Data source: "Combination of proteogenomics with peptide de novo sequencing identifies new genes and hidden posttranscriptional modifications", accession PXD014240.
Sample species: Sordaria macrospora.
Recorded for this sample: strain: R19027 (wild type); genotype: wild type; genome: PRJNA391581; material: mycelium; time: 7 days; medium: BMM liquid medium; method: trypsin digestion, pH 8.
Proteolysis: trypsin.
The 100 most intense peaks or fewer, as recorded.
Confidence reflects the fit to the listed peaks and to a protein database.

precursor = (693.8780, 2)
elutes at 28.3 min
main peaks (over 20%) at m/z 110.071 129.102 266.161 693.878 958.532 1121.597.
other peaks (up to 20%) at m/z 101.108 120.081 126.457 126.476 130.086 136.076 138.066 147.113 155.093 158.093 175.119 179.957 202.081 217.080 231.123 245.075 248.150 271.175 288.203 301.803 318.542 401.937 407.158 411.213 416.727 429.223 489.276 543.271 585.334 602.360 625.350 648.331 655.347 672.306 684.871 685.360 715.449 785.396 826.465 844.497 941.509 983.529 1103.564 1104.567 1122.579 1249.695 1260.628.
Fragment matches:
ion	m/z
y1 +R	175.119
y2 +L	288.203
y4 +SN	489.276
y5 +L	602.360
y6 +I	715.449
y7 +E	844.497
y8 +N	958.532
y9 +Y	1121.597
y10 +K	1249.695
y10++	625.350
b2 +HK	266.161
b3 +Y	429.223
b4 +N	543.271
b5 +E	672.306
b6 +I	785.396
y1-NH3	158.093
y2-NH3	271.175
y5-NH3	585.334
y8-NH3	941.509
b2-H2O	248.150
b3-H2O	411.213
prec-H2O++	684.871
prec-NH3++	685.360
prec++	693.878
internal-SN	202.081
internal-YNE	407.158
immonium K	101.108
immonium H	110.071
immonium Y	136.076
Rank 1: HKYNEILSNLR
Confidence: almost certain
PTMs: none | Chemical formula: C61H99N19O18 | Bonds covered: 9 of 10 | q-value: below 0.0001 | Source protein: Importin N-terminal domain-containing protein (SMACR_02502, A0A8S8ZG42) | Location: 405-415 | Species: Sordaria macrospora | Precursor neutral mass: 1385.741 Da